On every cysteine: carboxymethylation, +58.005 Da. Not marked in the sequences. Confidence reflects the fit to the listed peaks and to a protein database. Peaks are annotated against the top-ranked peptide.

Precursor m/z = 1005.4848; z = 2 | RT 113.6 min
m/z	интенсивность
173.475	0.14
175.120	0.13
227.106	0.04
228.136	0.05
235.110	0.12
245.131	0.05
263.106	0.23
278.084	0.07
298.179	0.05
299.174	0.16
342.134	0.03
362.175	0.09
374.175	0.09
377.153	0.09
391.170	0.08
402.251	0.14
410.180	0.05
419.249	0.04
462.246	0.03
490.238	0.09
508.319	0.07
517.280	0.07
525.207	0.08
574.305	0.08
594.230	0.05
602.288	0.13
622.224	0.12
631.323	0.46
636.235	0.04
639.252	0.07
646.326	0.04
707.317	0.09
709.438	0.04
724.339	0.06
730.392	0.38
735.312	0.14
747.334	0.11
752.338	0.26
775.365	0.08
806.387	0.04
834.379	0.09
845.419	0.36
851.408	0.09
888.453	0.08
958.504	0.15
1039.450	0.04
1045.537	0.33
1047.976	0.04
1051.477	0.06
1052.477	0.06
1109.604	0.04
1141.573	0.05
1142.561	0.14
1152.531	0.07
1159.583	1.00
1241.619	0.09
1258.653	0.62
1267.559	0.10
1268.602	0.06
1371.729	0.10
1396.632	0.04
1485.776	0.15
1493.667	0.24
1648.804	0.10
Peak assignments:
y1 +R	175.120
y3 +NI	402.251
y4 +D	517.280
y5 +G	574.305
y6 +G	631.323
y7 +V	730.392
y8 +D	845.419
y9 +L	958.504
y10 +S	1045.537
y11 +N	1159.583
y12 +V	1258.653
y13 +L	1371.729
y14 +N	1485.776
y15 +M[Dioxidation]	1648.804
b2 +DF	263.106
b3 +V	362.175
b4 +M[Dioxidation]	525.207
b5 +N	639.252
b6 +L	752.338
b7 +V	851.408
b9 +NS	1052.477
y11-H2O	1141.573
y11-NH3	1142.561
y12-NH3	1241.619
b5-NH3	622.224
b6-NH3	735.312
b7-NH3	834.379
a2	235.110
a6	724.339
internal NL	228.136
internal M[Dioxidation]N	278.084
internal VM[Dioxidation]N	377.153
internal M[Dioxidation]NL	391.170
internal FVM[Dioxidation]	410.180
internal VM[Dioxidation]NL	490.238
Rank 1: DFVM[Dioxidation]NLVNSLDVGGDNIR
Confidence in the match: 90%
Chemical formula: C84H136N24O31S | Mass error: +1.3 ppm | Matched intensity: 75% | Cleavages seen: 15 of 17 | Measured neutral mass: 2008.955 Da

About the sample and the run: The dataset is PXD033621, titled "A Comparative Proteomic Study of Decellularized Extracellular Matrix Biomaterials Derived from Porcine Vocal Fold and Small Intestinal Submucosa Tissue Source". The sample was sourced from Sus scrofa. Conditions of this sample: material: small intestinal submucosa; treatment: decellularized (commercial). For digestion, trypsin was used. Mass spectrometer: Orbitrap Fusion.